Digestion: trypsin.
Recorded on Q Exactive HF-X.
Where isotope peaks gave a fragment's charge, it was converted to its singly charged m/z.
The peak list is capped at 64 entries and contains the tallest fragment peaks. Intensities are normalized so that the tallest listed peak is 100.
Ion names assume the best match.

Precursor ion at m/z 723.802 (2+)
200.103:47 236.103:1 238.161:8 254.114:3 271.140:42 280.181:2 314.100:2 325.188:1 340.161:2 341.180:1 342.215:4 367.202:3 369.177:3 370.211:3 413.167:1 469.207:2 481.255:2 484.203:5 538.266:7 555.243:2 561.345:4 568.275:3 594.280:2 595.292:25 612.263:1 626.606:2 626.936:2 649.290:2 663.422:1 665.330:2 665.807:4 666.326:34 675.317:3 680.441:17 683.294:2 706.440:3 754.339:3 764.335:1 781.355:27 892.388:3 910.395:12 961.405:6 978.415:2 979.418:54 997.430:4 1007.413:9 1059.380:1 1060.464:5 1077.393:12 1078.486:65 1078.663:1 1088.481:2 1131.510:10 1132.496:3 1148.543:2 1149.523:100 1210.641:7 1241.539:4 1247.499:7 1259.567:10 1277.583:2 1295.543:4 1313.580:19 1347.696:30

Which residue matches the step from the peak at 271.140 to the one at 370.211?
The distance between the peaks is 99.071, which fits the residue mass of valine (V), 99.068.

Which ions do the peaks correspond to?
238.161 = y2+ +GR[Label:13C(6)] | 367.202 = y3+ +E | 538.266 = y5+ +GN | 595.292 = y6+ +G | 666.326 = y7+ +A | 781.355 = y8+ +D | 910.395 = y9+ +E | 1077.393 = y10+ +S[Phospho] | 1247.499 = y12+ +AV | 200.103 = b2+ +AQ | 271.140 = b3+ +A | 370.211 = b4+ +V | 892.388 = y9-H2O+ | 979.418 = y10-H3PO4+ | 1059.380 = y10-H2O+ | 1078.486 = y11-H3PO4+ | 1149.523 = y12-H3PO4+ | 1277.583 = y13-H3PO4+ | 254.114 = b3-NH3+ | 568.275 = b6-H3PO4+ | 683.294 = b7-H3PO4+ | 754.339 = b8-H3PO4+ | 342.215 = a4+

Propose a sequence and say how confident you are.
AQAVS[Phospho]EDAGGNEGR[Label:13C(6)] (99%)

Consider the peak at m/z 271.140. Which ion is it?
The ion b3+ gives the peak at m/z 271.140; it corresponds to the first 3 residues (AQA), charge 1+.